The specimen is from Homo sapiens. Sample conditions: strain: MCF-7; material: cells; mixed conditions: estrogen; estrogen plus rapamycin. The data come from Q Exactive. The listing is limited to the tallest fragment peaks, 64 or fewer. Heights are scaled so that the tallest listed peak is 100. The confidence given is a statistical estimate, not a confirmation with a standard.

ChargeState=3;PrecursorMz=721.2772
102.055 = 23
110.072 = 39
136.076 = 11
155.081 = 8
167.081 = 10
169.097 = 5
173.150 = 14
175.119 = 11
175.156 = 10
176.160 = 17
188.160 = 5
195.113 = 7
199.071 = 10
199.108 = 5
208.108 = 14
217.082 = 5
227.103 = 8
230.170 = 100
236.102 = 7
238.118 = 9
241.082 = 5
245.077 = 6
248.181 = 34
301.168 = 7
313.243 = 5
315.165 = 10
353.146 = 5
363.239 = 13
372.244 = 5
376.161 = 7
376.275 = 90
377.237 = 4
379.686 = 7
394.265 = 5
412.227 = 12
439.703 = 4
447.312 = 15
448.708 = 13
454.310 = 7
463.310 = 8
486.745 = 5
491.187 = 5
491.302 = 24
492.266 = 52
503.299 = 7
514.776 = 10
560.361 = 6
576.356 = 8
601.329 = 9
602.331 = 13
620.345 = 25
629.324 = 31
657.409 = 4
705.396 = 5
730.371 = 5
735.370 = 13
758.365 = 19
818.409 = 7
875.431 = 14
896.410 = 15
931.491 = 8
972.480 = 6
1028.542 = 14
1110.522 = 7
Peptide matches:
1) [TMT6plex]-FDHES[Phospho]S[Phospho]PGT[Phospho]DEDK[TMT6plex] [99%]
PTMs: a TMT 6/10/11-plex tag on the N-terminus, phosphorylation on S5, phosphorylation on S6, phosphorylation on T9 and a TMT 6/10/11-plex tag on K13; Matched intensity: 58%; Bonds covered: 8 of 12; Organism: Homo sapiens; Neutral mass: 2160.810 Da; Order taken from the database: S5-T9
Assigned peaks:
mz,ion
102.055,Imm-E
110.072,Imm-H
155.081,PG internal
217.082,DE-CO internal
230.170,intact tag
245.077,DE internal
315.165,b3 2+
376.275,y1
377.237,b1
379.686,b4 2+
486.745,y7-H3PO4 2+
491.302,y2
492.266,b2
601.329,a3
602.331,y3-H2O
620.345,y3
629.324,b3
730.371,a4
735.370,y4
758.365,b4
818.409,y5-H3PO4
875.431,y6-H3PO4
972.480,y7-H3PO4